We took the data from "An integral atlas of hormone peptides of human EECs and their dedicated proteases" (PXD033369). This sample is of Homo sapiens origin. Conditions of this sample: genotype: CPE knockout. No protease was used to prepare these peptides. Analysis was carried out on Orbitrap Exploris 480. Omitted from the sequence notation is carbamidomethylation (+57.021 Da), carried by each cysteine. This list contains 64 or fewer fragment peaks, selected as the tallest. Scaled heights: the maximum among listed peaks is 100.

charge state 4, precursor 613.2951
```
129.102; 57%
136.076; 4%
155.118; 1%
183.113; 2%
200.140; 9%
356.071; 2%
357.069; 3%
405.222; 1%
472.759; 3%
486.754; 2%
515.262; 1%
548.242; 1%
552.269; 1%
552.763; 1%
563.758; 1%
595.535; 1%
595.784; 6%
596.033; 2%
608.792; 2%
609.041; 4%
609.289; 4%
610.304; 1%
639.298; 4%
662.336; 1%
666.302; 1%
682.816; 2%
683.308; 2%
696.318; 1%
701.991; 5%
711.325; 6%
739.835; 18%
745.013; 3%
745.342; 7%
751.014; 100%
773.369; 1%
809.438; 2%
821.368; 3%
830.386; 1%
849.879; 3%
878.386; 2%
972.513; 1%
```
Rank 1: AKPRNQGGYGGSSSSSSYGSGRRF (0.90)
Modifications: none
Formula: C101H156N36O36
Monoisotopic mass: 2449.1483 Da
Bond coverage: 11 of 23
Fragment annotation:
mz,ion
136.076,immonium Y
183.113,b2-NH3
200.140,b2
405.222,b8(2+)
486.754,b9(2+)
515.262,b10(2+)
552.269,y10(2+)
595.535,y23(4+)
595.784,y11(2+)
608.792,precursor-H2O(4+)
609.041,precursor-NH3(4+)
609.289,precursor-NH3(4+) 13C
610.304,int. PRNQGG
639.298,y12(2+)
662.336,y6-NH3
682.816,y13(2+)
711.325,y14(2+)
739.835,y15(2+)
751.014,y22(3+)
809.438,b8
821.368,y16(2+)
849.879,y17(2+)
878.386,y18(2+)
972.513,b9